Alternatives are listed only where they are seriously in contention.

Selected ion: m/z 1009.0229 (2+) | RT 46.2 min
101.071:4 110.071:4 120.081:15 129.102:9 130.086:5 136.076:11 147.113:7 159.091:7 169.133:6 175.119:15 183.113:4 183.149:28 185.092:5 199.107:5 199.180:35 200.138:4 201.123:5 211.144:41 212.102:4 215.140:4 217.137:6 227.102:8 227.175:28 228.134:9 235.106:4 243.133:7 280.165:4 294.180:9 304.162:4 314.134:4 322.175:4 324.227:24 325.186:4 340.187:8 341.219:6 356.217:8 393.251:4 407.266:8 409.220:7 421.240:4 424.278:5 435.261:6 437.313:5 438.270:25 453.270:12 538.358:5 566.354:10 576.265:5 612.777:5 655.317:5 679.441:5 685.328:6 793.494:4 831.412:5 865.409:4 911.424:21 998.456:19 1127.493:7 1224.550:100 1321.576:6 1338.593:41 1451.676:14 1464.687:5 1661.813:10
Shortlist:
  LIEPLLNPESPEFEYAR | highly likely, 90%
Modified residues: none; Formula: C93H141N21O29; Monoisotopic mass: 2016.0204 Da; Matched intensity: 83%; Protein: Branchpoint-bridging protein (PCOR1329_LOCUS64210, A0ABN9W5B5); Position in protein: 238-254; Stretches of unproven order: P11-E12, F13-E14, Y15-A16
Peak annotations:
Imm-F	120.081
Imm-Y	136.076
y1	175.119
internal PL-28	183.149
internal SP	185.092
internal EP-28	199.107
a2	199.180
internal LN-28	200.138
internal PL	211.144
internal NP	212.102
internal IE-28	215.140
internal EP	227.102
b2	227.175
internal LN	228.134
internal YA	235.106
internal IE	243.133
internal PES	314.134
internal IEP-18	322.175
internal PLL	324.227
internal LNP	325.186
internal IEP	340.187
internal LLN	341.219
b3	356.217
y3	409.220
b4-18	435.261
internal PLLN	438.270
b4	453.270
a5	538.358
b5	566.354
y10^2+	612.777
b6	679.441
y5	685.328
y14^2+	831.412
y7	911.424
y8	998.456
y9	1127.493
y10	1224.550
y11-17	1321.576
y11	1338.593
y12	1451.676
y14	1661.813

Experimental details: Source species: Prorocentrum donghaiense. Experimental condition: material: cells (field phytoplankton); setting: coastal sea, dinoflagellate bloom area; extract: tryptic peptides, high-pH reversed-phase fraction. The protein sample was treated with trypsin for digestion. Spectra from Q Exactive HF, fragmentation method HCD.